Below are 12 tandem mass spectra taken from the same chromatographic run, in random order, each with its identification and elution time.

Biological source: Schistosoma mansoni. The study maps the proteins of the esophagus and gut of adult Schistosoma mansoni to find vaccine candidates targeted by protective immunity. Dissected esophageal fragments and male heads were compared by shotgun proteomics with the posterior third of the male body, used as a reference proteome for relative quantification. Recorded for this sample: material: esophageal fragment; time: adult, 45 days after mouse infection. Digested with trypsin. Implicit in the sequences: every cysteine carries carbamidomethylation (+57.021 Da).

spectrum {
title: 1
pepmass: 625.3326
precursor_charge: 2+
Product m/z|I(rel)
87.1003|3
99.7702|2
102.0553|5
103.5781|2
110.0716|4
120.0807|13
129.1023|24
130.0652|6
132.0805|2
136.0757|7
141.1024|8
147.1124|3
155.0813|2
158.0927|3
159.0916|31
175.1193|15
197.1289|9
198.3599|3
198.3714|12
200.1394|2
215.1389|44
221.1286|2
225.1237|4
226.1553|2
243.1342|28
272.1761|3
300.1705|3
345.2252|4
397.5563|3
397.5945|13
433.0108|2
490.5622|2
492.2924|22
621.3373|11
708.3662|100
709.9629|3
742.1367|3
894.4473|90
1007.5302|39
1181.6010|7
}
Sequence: ELLWSEFGLR
Probability correct: 99%
Identified fragments:
175.1193 y1
345.2252 y3
492.2924 y4
621.3373 y5
708.3662 y6
894.4473 y7
1007.5302 y8
243.1342 b2
158.0927 y1-NH3
225.1237 b2-H2O
102.0553 a1
215.1389 a2
272.1761 int(LW-CO)
300.1705 int(LW)
120.0807 imm(F)
159.0916 imm(W)
RT (min): 70.7

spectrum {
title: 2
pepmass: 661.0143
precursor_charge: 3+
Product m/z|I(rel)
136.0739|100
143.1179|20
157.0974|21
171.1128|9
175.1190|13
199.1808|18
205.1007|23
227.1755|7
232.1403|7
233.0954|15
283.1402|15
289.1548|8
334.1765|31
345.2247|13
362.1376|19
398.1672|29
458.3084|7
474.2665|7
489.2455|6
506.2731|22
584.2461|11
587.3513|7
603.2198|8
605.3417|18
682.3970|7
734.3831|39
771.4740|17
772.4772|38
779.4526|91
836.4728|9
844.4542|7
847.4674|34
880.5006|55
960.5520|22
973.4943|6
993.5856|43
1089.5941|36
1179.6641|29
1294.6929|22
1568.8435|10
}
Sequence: GLYAPGQDWLTPSHLIGR
Probability correct: 99%
Identified fragments:
175.1190 y1
232.1403 y2
345.2247 y3
458.3084 y4
682.3970 y6
779.4526 y7
880.5006 y8
993.5856 y9
1179.6641 y10
1294.6929 y11
171.1128 b2
334.1765 b3
143.1179 a2
199.1808 int(LI-CO)
227.1755 int(LI)
283.1402 int(PGQ)
398.1672 int(PGQD)
584.2461 int(PGQDW)
605.3417 int(PSHLIG)
136.0739 imm(Y)
RT (min): 63.6

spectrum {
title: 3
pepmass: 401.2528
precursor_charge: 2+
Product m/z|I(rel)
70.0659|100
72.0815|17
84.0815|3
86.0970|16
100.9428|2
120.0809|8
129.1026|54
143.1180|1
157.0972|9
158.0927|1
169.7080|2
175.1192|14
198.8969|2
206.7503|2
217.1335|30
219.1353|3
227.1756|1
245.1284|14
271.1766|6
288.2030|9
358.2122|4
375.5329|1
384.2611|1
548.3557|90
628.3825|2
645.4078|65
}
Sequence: GVPFILR
Probability correct: 95%
Identified fragments:
175.1192 y1
288.2030 y2
548.3557 y4
645.4078 y5
157.0972 b2
158.0927 y1-NH3
271.1766 y2-NH3
384.2611 y3-NH3
628.3825 y5-NH3
129.1026 a2
217.1335 int(PF-CO)
227.1756 int(IL)
245.1284 int(PF)
358.2122 int(PFI)
70.0659 imm(P)
72.0815 imm(V)
86.0970 imm(L/I)
120.0809 imm(F)
RT (min): 51.8

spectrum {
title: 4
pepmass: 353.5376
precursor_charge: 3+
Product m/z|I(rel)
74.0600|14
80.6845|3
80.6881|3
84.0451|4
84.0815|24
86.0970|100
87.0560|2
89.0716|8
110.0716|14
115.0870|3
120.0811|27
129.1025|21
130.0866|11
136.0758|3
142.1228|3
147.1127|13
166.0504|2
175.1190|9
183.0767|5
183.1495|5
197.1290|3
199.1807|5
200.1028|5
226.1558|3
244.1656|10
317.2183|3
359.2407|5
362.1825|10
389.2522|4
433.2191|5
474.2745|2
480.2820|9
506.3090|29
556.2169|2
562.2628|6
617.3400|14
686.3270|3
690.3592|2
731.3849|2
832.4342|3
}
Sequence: ILTNHYGLK
Probability correct: 99%
Identified fragments:
147.1127 y1
74.0600 y1^2+
317.2183 y3
480.2820 y4
617.3400 y5
731.3849 y6
832.4342 y7
129.1025 y1-H2O
130.0866 y1-NH3
199.1807 a2
84.0815 imm(K-NH3)
86.0970 imm(L/I)
87.0560 imm(N)
110.0716 imm(H)
136.0758 imm(Y)
RT (min): 30.8

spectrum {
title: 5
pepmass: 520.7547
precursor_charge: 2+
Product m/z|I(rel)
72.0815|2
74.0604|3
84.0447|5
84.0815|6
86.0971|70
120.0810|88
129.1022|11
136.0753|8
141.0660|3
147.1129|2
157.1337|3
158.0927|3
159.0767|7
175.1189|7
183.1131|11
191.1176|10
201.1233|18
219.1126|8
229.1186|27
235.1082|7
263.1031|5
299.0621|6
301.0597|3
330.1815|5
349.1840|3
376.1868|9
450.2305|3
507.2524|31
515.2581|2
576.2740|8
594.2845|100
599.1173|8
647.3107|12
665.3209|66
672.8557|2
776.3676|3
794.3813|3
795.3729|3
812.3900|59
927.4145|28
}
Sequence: LDFASGTSSR
Probability correct: 99%
Identified fragments:
175.1189 y1
349.1840 y3
450.2305 y4
507.2524 y5
594.2845 y6
665.3209 y7
812.3900 y8
927.4145 y9
229.1186 b2
376.1868 b3
158.0927 y1-NH3
576.2740 y6-H2O
647.3107 y7-H2O
794.3813 y8-H2O
201.1233 a2
141.0660 int(AS-H2O)
159.0767 int(AS)
191.1176 int(FA-CO)
219.1126 int(FA)
235.1082 int(DF-CO)
263.1031 int(DF)
74.0604 imm(T)
86.0971 imm(L/I)
120.0810 imm(F)
RT (min): 32.0

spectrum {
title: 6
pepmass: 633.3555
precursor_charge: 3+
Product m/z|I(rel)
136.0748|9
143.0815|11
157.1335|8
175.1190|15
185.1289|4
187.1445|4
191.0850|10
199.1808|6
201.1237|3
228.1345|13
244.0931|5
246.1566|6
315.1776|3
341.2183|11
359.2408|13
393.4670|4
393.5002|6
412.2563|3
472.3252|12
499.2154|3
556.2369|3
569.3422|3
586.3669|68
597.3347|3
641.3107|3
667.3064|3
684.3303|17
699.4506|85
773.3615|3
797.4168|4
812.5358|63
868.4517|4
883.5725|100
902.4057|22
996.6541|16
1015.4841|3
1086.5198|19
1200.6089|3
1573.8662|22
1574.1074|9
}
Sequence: SMKGPGTNELAIINILAR
Probability correct: 99%
Identified fragments:
175.1190 y1
246.1566 y2
359.2408 y3
472.3252 y4
586.3669 y5
699.4506 y6
812.5358 y7
883.5725 y8
996.6541 y9
773.3615 b8
902.4057 b9
1015.4841 b10
1086.5198 b11
569.3422 y5-NH3
641.3107 b7-H2O
191.0850 a2
157.1335 int(LA-CO)
185.1289 int(LA)
228.1345 int(IN)
244.0931 int(NE)
341.2183 int(IIN)
412.2563 int(AIIN)
499.2154 int(PGTNE)
RT (min): 64.9

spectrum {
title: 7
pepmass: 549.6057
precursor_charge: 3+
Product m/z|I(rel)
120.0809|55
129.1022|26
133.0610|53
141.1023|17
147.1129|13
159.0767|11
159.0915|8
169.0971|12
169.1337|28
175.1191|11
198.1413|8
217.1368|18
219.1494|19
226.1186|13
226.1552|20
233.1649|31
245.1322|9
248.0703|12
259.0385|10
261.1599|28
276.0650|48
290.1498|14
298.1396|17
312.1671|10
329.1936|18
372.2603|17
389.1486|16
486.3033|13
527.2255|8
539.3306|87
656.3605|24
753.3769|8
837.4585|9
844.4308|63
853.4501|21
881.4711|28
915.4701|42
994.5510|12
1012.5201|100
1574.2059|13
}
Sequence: DCIFVPAGWDNPKK
Probability correct: 99%
Identified fragments:
147.1129 y1
372.2603 y3
486.3033 y4
844.4308 y7
915.4701 y8
1012.5201 y9
276.0650 b2
389.1486 b3
129.1022 y1-H2O
248.0703 a2
141.1023 int(PA-CO)
169.0971 int(PA)
226.1186 int(PAG)
233.1649 int(IF-CO)
261.1599 int(IF)
527.2255 int(PAGWD)
120.0809 imm(F)
159.0915 imm(W)
Likely interfering peptide: KPTTIDPQLIPIPGR (3+), giving y1 175.1191, b2 226.1552, y3 329.1936, y5 539.3306, b6 656.3605, b8 881.4711, b9 994.5510
RT (min): 51.6

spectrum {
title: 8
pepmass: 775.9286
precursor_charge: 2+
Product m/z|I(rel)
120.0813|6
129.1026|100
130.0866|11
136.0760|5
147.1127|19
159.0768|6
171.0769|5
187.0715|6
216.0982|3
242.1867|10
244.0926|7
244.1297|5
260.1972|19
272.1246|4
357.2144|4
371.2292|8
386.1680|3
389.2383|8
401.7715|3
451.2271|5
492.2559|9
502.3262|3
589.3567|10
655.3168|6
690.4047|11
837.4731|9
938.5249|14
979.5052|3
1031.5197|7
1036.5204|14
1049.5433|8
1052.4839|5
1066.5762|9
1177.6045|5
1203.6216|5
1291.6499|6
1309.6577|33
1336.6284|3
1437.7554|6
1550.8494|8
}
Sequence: IKDQQTFTSIELK
Probability correct: 99%
Identified fragments:
147.1127 y1
260.1972 y2
389.2383 y3
502.3262 y4
589.3567 y5
690.4047 y6
837.4731 y7
938.5249 y8
1066.5762 y9
1309.6577 y11
1437.7554 y12
242.1867 b2
357.2144 b3
1049.5433 b9
1291.6499 b11
129.1026 y1-H2O
130.0866 y1-NH3
371.2292 y3-H2O
1177.6045 y10-NH3
1031.5197 b9-H2O
1550.8494 parent
216.0982 int(DQ-CO)
244.0926 int(DQ)
244.1297 int(KD)
120.0813 imm(F)
RT (min): 40.7

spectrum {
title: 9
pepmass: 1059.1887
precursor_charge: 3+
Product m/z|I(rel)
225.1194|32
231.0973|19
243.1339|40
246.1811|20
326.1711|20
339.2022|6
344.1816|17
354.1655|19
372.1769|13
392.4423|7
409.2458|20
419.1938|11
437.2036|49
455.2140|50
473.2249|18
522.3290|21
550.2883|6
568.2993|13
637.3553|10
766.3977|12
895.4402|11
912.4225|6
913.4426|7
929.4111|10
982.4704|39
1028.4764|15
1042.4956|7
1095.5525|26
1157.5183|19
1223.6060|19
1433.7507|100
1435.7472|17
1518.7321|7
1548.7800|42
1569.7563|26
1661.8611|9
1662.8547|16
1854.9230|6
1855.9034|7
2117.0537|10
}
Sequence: ELETIESSGINFGHIDPLQLSEEDLYVK
Probability correct: 90%
Identified fragments:
246.1811 y2
409.2458 y3
522.3290 y4
637.3553 y5
766.3977 y6
895.4402 y7
982.4704 y8
1095.5525 y9
1223.6060 y10
1433.7507 y12
1548.7800 y13
1661.8611 y14
2117.0537 y18
243.1339 b2
372.1769 b3
473.2249 b4
354.1655 b3-H2O
455.2140 b4-H2O
568.2993 b5-H2O
344.1816 a3
231.0973 int(ET)
326.1711 int(IDP)
339.2022 int(PLQ)
1662.8547 y14 13C
RT (min): 73.8

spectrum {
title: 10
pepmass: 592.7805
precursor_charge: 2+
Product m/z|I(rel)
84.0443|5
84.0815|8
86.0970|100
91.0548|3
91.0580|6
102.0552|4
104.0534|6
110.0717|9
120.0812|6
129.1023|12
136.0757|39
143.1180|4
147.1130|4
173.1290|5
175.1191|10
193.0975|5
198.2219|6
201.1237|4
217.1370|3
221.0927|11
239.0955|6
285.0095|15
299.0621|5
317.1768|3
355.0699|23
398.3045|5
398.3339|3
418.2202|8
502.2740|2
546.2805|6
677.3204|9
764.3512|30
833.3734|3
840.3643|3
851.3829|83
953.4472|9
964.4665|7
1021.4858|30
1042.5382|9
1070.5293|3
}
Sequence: YGISSMQGWR
Probability correct: 99%
Identified fragments:
175.1191 y1
418.2202 y3
546.2805 y4
677.3204 y5
764.3512 y6
851.3829 y7
964.4665 y8
1021.4858 y9
221.0927 b2
833.3734 y7-H2O
193.0975 a2
173.1290 int(IS-CO)
201.1237 int(IS)
84.0443 imm(Q-NH3)
86.0970 imm(L/I)
104.0534 imm(M)
136.0757 imm(Y)
RT (min): 47.4

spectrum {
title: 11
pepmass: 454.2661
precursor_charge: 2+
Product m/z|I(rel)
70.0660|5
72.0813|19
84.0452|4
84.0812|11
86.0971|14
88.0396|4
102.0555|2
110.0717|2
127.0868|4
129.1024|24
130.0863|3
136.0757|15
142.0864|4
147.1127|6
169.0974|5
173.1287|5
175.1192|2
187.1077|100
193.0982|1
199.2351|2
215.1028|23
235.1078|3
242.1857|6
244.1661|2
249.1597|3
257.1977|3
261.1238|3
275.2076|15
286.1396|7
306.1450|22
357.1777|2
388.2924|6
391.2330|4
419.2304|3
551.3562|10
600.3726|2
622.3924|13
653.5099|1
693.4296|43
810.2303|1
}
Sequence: DVAAYIKK
Probability correct: 99%
Identified fragments:
147.1127 y1
275.2076 y2
388.2924 y3
551.3562 y4
622.3924 y5
693.4296 y6
215.1028 b2
286.1396 b3
357.1777 b4
129.1024 y1-H2O
130.0863 y1-NH3
257.1977 y2-H2O
88.0396 a1
187.1077 a2
235.1078 int(AY)
242.1857 int(IK)
306.1450 int(AAY)
419.2304 int(AAYI)
72.0813 imm(V)
84.0812 imm(K-NH3)
86.0971 imm(L/I)
136.0757 imm(Y)
RT (min): 29.0

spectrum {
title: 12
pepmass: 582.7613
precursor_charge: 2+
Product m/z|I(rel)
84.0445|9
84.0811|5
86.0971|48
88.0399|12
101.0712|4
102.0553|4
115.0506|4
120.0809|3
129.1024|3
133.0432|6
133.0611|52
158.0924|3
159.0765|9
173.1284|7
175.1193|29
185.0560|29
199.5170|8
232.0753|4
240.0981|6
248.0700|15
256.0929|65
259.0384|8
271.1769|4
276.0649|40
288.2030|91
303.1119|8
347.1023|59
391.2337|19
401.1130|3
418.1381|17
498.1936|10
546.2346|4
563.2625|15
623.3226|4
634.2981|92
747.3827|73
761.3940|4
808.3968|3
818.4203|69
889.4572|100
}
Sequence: DCAAIACDLR
Probability correct: 99%
Identified fragments:
175.1193 y1
288.2030 y2
563.2625 y4
634.2981 y5
747.3827 y6
818.4203 y7
889.4572 y8
276.0649 b2
347.1023 b3
418.1381 b4
158.0924 y1-NH3
271.1769 y2-NH3
546.2346 y4-NH3
88.0399 a1
248.0700 a2
232.0753 int(CA)
303.1119 int(CAA)
86.0971 imm(L/I)
133.0432 imm(C(cam))
RT (min): 39.2